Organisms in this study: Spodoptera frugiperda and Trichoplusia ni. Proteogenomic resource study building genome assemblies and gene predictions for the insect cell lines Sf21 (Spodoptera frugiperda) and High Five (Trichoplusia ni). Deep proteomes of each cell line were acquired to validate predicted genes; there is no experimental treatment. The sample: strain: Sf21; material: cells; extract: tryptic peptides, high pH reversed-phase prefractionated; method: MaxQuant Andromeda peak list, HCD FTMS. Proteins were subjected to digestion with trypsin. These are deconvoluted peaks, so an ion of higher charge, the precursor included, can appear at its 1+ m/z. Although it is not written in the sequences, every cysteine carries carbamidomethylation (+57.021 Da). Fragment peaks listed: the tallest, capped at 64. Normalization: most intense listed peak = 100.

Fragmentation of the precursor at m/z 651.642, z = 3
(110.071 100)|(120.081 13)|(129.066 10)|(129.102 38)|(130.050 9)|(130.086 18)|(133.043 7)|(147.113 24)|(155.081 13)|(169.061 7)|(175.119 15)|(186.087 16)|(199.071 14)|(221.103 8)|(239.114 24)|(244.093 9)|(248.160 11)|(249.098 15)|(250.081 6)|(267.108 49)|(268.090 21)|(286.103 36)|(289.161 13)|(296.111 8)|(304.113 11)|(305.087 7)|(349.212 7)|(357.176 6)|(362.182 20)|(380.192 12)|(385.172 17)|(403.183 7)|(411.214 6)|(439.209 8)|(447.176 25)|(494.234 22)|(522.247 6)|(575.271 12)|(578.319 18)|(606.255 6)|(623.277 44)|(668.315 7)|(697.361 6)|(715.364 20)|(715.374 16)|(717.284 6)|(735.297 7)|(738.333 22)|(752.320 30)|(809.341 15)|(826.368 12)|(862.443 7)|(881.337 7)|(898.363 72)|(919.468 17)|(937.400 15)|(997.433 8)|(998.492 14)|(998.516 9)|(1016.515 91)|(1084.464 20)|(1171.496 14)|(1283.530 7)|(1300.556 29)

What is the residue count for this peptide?
Its length is 17 residues.

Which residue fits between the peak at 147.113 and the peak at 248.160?
The step is 101.047; threonine (T) has residue mass 101.048 and matches it.

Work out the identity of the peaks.
110.07 (immonium H), 1016.52 (y9), 267.11 (b2), 623.28 (b5), 129.10 (y1-H2O), 752.32 (b6), 147.11 (y1), 239.11 (a2), 494.23 (b4), 362.18 (b3-H2O), 578.32 (y5), 130.09 (y1-NH3), 919.47 (y8), 186.09 (internal-GQ), 715.37 (y6), 809.34 (b7), 249.10 (b2-H2O), 937.40 (b8), 120.08 (immonium F), 155.08 (internal-PG), 380.19 (b3), 248.16 (y2), 244.09 (internal-NE), 439.21 (internal-PGFH), 735.30 (b6-NH3), 349.21 (y3), 668.32 (internal-PGFHTQ), 862.44 (y7), 357.18 (internal-ELN), 606.26 (b5-NH3), 697.36 (y6-H2O)

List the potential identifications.
HELNEEGQPGFHTQTTK - secure

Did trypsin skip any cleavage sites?
There are none.

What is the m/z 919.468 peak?
It is y8 at m/z 919.468: the last 8 residues (GFHTQTTK), charge 1+.